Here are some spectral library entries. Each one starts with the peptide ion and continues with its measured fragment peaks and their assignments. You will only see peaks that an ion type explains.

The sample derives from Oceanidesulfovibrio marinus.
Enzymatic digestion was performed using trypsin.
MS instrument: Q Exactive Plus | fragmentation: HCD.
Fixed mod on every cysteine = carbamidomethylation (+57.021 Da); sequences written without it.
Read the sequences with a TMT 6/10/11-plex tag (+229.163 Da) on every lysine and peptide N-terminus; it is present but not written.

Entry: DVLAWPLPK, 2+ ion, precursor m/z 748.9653
159.091   110 immonium W / 230.170   999 whole tag / 345.197   155 b1 / 376.275   383 y1 / 416.272   68 a2 /
444.264   136 b2 / 473.328   696 y2 / 557.348   177 b3 / 628.385   407 b4 / 683.465   454 y4 /
786.474   84 a5 / 814.463   218 b5 / 869.543   121 y5 / 1024.606   75 b7
Conf.: 99%